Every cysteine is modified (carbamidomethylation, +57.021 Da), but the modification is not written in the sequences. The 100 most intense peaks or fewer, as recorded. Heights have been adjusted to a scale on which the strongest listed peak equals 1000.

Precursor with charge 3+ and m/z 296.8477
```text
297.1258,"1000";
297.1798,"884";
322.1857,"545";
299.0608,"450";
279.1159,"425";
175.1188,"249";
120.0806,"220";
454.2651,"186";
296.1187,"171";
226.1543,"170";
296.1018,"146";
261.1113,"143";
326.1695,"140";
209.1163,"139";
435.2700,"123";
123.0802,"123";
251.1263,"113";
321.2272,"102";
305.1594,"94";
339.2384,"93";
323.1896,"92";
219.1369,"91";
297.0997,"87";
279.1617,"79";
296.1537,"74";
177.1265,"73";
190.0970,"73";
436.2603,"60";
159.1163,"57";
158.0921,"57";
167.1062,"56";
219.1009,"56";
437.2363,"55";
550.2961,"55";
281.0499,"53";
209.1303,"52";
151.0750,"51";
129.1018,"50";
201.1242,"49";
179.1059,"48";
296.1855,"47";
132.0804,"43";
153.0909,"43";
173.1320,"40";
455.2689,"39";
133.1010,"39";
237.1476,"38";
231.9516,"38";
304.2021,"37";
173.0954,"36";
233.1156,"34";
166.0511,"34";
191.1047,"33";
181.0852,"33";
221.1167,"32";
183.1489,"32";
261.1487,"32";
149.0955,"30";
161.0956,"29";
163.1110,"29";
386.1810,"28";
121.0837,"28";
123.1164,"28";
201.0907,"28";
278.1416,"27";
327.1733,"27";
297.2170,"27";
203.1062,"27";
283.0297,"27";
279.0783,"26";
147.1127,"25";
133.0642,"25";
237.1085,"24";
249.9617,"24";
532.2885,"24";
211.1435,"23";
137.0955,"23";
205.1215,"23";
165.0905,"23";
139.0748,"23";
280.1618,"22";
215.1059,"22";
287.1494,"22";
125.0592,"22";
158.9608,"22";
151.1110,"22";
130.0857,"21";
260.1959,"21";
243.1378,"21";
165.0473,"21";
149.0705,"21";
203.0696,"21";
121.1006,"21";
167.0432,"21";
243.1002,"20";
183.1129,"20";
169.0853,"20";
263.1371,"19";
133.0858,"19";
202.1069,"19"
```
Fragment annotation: 322.1857 y2; 175.1188 y1; 120.0806 imm(F); 454.2651 b4; 226.1543 b2; 326.1695 internal-PLD; 435.2700 y3; 321.2272 b3-H2O; 305.1594 y2-NH3; 339.2384 b3; 323.1896 y2 13C; 158.0921 y1-NH3; 437.2363 b4-NH3; 550.2961 y4; 209.1303 b2-NH3; 455.2689 b4 13C; 121.0837 imm(F) 13C; 327.1733 internal-PLD 13C; 532.2885 y4-H2O
Suggested sequence: KPLDLFR, confident
Mods: none; Molecular formula: C42H69N11O10; Monoisotopic mass: 887.5229 Da; Error: -1.8 ppm; Bond coverage: 5 of 6; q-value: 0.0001

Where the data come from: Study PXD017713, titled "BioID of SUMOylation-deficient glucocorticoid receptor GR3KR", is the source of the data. Sample from Homo sapiens. The proteins had been digested by trypsin. For these measurements the instrument was LTQ Orbitrap Elite and fragmentation was done by HCD.